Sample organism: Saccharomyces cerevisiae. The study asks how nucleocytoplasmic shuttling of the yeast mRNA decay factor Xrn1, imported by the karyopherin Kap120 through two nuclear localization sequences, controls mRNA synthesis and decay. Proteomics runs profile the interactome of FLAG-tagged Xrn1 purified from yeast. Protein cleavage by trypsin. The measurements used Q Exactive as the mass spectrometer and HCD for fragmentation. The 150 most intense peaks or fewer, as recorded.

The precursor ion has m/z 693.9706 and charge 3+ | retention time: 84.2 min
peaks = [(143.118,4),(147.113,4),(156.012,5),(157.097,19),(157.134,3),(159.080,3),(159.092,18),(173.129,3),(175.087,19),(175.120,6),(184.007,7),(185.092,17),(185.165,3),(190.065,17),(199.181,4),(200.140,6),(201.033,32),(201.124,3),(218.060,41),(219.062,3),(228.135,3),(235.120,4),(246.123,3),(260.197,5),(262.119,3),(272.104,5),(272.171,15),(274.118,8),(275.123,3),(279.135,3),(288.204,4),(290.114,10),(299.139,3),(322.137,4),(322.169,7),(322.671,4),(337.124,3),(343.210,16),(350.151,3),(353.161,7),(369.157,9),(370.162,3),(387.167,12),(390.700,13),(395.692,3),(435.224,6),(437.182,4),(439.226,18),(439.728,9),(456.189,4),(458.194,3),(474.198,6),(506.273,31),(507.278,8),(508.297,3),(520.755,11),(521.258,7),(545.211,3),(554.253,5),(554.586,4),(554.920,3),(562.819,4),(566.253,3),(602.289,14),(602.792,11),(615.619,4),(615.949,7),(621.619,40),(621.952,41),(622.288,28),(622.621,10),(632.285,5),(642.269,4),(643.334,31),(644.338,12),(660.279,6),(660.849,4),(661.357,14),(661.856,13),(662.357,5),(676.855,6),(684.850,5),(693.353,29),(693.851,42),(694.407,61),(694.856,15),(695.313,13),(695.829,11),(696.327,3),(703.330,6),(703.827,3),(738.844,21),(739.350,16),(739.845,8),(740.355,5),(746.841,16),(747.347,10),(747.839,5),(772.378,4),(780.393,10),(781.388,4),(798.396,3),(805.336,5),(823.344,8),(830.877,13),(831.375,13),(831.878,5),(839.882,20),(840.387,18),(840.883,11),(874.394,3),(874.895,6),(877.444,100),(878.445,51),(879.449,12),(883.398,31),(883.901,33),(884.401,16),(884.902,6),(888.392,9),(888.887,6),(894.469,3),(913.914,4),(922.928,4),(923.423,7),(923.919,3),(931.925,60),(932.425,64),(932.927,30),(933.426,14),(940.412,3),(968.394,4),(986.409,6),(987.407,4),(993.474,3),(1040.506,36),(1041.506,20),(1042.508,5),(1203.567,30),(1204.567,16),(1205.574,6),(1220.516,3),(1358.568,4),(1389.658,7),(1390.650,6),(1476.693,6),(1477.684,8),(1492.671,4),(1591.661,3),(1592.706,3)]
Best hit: GC(+57.02)PSWSW(+15.99)YYPHHYAPR
Match probability: 50%
Also possible: GC(+57.02)PSW(+15.99)SWYYPHHYAPR (20%)
The peaks do not settle the modification site.
Measured neutral mass: 2078.890 Da
Assigned peaks, taking the likeliest candidate: {"877.444": "y(7)", "932.425": "y(14)++ M+1", "931.925": "y(14)++", "878.445": "y(7) M+1", "621.952": "y(14)+++ M+1", "218.060": "b(2)", "621.619": "y(14)+++", "1040.506": "y(8)", "883.901": "y(13)++ M+1", "643.334": "y(5)", "506.273": "y(4)", "883.398": "y(13)++", "1203.567": "y(9)", "932.927": "y(14)++ M+2", "622.288": "y(14)+++ M+2", "839.882": "y(12)++", "1041.506": "y(8) M+1", "157.097": "int PS-CO", "840.387": "y(12)++ M+1", "159.092": "immonium W", "439.226": "y(7)++", "190.065": "a(2)", "185.092": "int PS", "1204.567": "y(9) M+1", "746.841": "y(11)++", "884.401": "y(13)++ M+2", "343.210": "y(3)", "272.171": "y(2)", "602.289": "y(9)++", "933.426": "y(14)++ M+3", "831.375": "y(12)-H2O++ M+1", "830.877": "y(12)-H2O++", "390.700": "y(6)++", "879.449": "y(7) M+2", "644.338": "y(5) M+1", "520.755": "y(8)++", "602.792": "y(9)++ M+1", "840.883": "y(12)++ M+2", "747.347": "y(11)++ M+1", "290.114": "int SW(+15.99)", "622.621": "y(14)+++ M+3", "780.393": "y(6)", "439.728": "y(7)++ M+1", "823.344": "int PSWSW(+15.99)Y", "507.278": "y(4) M+1", "274.118": "int SW", "521.258": "y(8)++ M+1", "923.423": "y(14)-H2O++ M+1", "322.169": "y(5)++", "175.120": "y(1)", "660.279": "int PSWSW(+15.99)", "1205.574": "y(9) M+2", "703.330": "y(10)++", "884.902": "y(13)++ M+3", "1042.508": "y(8) M+2", "831.878": "y(12)-H2O++ M+2", "272.104": "int SW(+15.99)-H2O", "1492.671": "y(11)", "322.671": "y(5)++ M+1", "235.120": "int PH", "922.928": "y(14)-H2O++", "219.062": "b(2) M+1", "262.119": "int SW(+15.99)-CO", "874.394": "y(13)-H2O++", "923.919": "y(14)-H2O++ M+2", "246.123": "int SW-CO", "703.827": "y(10)++ M+1", "275.123": "int HH"}